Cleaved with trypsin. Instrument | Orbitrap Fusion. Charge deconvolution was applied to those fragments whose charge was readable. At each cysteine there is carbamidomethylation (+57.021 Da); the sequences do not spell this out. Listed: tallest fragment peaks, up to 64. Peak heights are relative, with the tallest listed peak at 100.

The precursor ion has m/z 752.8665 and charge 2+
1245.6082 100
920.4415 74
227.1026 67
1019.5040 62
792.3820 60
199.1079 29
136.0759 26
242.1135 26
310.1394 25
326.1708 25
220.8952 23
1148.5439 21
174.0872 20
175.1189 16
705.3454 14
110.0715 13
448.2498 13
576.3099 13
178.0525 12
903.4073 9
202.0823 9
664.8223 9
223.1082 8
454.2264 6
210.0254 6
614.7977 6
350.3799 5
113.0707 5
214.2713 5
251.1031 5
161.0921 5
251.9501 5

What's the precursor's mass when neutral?
With 1.00728 as the proton mass, (m/z − 1.00728) × 2 = 1503.718 Da.

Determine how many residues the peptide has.
14 residues in total.

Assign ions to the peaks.
175.1189 [y(1)+] | 448.2498 [y(4)+] | 576.3099 [y(5)+] | 705.3454 [y(6)+] | 792.3820 [y(7)+] | 920.4415 [y(8)+] | 1019.5040 [y(9)+] | 1148.5439 [y(10)+] | 1245.6082 [y(11)+] | 903.4073 [y(8)-NH3+] | 614.7977 [y(11)-NH3++] | 664.8223 [y(12)-H2O++] | 242.1135 [b(3)-H2O+] | 199.1079 [TP internal] | 227.1026 [PE internal] | 326.1708 [PEV internal] | 454.2264 [PEVQ internal]

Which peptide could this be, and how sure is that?
#1 ASTPEVQSEQSSVR (confident)

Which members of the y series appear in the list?
y1, y4, y5, y6, y7, y8, y9, y10 and y11.

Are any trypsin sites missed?
No, none.